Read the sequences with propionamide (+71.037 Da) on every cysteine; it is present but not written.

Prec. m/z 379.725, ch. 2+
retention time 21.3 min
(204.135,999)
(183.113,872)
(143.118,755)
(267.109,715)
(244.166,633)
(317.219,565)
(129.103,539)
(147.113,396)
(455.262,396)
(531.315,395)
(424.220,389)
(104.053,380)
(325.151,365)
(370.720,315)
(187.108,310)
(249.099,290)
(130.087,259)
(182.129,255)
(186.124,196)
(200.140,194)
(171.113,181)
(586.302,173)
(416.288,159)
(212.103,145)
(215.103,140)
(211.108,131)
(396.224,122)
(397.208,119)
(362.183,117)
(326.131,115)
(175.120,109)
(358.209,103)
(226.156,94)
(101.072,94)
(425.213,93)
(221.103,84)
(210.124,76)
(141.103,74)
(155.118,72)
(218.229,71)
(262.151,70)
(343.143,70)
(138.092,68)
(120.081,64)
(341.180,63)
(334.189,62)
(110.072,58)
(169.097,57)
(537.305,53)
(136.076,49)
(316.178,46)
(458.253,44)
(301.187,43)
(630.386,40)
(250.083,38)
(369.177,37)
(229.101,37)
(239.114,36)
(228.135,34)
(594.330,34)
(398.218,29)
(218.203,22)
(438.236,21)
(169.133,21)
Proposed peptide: QVDVLGK
Match confidence: very high, 99%
Mods: none
Chemical formula: C33H59N9O11
Calculated monoisotopic mass: 757.4334 Da
Share of listed intensity explained: 44%
Stretches of unproven order: none
Annotation:
101.072 a1
129.103 y1-H2O
130.087 y1-NH3
147.113 y1
186.124 y2-H2O
187.108 y2-NH3
200.140 a2
204.135 y2
210.124 b2-H2O
211.108 b2-NH3
228.135 b2
317.219 y3
325.151 b3-H2O
370.720 precursor-H2O(2+)
416.288 y4
424.220 b4-H2O
531.315 y5
537.305 b5-H2O
594.330 b6-H2O
630.386 y6

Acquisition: Digestion protease: trypsin. What were the spectra measured on? Q Exactive.